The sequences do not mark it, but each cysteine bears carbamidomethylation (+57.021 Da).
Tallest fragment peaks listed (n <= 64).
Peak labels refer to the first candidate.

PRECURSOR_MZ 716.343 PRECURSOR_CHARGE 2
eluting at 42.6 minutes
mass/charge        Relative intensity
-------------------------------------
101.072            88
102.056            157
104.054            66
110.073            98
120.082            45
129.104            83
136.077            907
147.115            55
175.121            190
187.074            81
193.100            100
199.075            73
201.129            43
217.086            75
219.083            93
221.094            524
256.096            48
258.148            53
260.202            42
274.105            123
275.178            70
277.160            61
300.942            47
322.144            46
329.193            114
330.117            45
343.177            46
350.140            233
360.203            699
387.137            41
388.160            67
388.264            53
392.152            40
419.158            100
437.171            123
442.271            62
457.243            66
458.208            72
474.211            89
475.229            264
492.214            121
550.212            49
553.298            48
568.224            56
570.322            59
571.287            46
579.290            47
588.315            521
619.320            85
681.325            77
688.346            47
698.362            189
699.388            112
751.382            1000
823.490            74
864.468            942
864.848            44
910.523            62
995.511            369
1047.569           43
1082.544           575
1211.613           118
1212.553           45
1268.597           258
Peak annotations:
y1	175.12
y3	360.20
y4	475.23
y5	588.32
y6	751.38
y7	864.47
y8	995.51
y9	1082.54
y11	1268.60
b2	221.09
b3	350.14
b4	437.17
y3-17	343.18
y4-17	458.21
y5-17	571.29
b4-18	419.16
a2	193.10
a3	322.14
int GE	187.07
int ES-18	199.08
int ES	217.09
int SM	219.08
int GES-18	256.10
int GES	274.11
int LY	277.16
Q immonium	101.07
E immonium	102.06
M immonium	104.05
Y immonium	136.08
Best match: YGESMLYLDGQR
Match probability: 99%
Could also be: none found
Intensity explained: 77%; Bonds covered: 10 of 11; From protein: Acyl-coenzyme A thioesterase 9, mitochondrial (ACOT9, Q9Y305); Position in protein: 409-420; Measured neutral mass: 1430.671 Da; Order not fixed by the main ion series: G10-Q11

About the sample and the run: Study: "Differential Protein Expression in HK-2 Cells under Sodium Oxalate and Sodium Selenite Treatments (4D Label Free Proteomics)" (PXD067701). The sample is from Homo sapiens. Sample details: strain: HK-2; material: cells. enzyme=trypsin. The measurements used Q Exactive as the mass spectrometer and HCD for fragmentation.